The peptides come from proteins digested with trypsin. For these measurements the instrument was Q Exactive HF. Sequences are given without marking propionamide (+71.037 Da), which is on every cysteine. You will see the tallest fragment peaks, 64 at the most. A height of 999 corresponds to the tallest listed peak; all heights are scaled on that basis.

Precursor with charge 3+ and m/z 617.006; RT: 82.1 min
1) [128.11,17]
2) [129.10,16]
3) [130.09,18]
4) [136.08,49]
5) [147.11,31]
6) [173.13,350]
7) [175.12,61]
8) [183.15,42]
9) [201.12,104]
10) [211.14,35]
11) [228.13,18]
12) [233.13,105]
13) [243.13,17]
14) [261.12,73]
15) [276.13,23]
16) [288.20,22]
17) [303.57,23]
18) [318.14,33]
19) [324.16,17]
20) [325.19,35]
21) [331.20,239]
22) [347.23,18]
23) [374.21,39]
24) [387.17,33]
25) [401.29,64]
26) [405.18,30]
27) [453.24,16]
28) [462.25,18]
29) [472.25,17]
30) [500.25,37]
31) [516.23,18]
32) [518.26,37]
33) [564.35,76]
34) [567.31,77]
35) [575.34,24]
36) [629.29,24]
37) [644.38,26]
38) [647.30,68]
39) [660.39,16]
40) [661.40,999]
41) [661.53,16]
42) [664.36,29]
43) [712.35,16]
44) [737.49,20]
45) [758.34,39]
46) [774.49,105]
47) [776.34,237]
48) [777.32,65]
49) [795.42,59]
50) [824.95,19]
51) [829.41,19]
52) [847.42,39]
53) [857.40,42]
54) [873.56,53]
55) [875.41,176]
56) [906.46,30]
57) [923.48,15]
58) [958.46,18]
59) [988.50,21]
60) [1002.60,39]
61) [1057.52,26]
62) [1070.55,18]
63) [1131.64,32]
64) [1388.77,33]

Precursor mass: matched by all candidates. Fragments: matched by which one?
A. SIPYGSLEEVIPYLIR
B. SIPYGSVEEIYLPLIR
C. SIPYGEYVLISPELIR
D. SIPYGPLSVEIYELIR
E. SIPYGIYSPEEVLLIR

The answer is A, SIPYGSLEEVIPYLIR.

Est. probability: 0.99
Fragment annotation: {"661.40": "y5", "173.13": "a2", "331.20": "y5++", "233.13": "internal PY-CO", "774.49": "y6", "201.12": "b2", "564.35": "y4", "261.12": "internal PY", "647.30": "internal PYGSLE", "401.29": "y3", "175.12": "y1", "873.56": "y7", "136.08": "imm. Y", "183.15": "internal IP-CO", "1002.60": "y8", "374.21": "internal IPY", "847.42": "b8", "518.26": "b5", "500.25": "b5-H2O", "211.14": "internal IP", "318.14": "internal PYG", "1388.77": "y12", "1131.64": "y9", "405.18": "internal PYGS", "1057.52": "b10-H2O", "644.38": "y5-NH3", "288.20": "y2", "829.41": "b8-H2O", "824.95": "y14++", "958.46": "b9-H2O", "243.13": "internal LE"}